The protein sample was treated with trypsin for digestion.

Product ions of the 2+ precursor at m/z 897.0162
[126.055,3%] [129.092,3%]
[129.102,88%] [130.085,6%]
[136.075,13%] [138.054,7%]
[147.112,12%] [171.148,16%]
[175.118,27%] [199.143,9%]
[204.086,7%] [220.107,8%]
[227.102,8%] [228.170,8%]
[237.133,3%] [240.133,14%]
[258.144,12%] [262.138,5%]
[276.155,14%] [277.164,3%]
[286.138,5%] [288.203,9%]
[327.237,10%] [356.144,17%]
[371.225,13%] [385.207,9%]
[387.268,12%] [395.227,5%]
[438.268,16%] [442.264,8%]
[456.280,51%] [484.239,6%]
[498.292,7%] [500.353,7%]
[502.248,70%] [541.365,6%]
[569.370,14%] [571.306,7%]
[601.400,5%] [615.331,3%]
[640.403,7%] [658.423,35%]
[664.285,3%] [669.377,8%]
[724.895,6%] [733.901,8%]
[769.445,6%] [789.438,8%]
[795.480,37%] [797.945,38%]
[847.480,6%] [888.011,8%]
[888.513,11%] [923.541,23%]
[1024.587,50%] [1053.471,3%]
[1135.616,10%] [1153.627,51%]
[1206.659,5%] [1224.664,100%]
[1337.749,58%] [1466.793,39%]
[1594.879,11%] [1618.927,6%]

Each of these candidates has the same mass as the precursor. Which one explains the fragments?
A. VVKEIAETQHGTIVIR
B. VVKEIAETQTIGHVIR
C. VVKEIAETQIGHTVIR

It is A, VVKEIAETQHGTIVIR. Totals of matched b and y ions: 25 for A, 22 for B and 22 for C.

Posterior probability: 0.99
Annotated peaks: 171.148 is a2, 175.118 is y1, 199.143 is b2, 228.170 is int VK, 240.133 is int KE-H2O, 258.144 is int KE, 288.203 is y2, 327.237 is b3, 371.225 is int KEI, 387.268 is y3, 438.268 is b4-H2O, 442.264 is int KEIA, 456.280 is b4, 500.353 is y4, 541.365 is a5, 569.370 is b5, 601.400 is y5, 640.403 is b6, 658.423 is y6, 669.377 is y12++, 724.895 is y13-H2O++, 733.901 is y13++, 769.445 is b7, 789.438 is y14-NH3++, 795.480 is y7, 797.945 is y14++, 847.480 is y15++, 888.011 is p-H2O++, 888.513 is p-H2O++ isotope, 923.541 is y8, 1024.587 is y9, 1135.616 is b10, 1153.627 is y10, 1206.659 is y11-H2O, 1224.664 is y11, 1337.749 is y12, 1466.793 is y13, 1594.879 is y14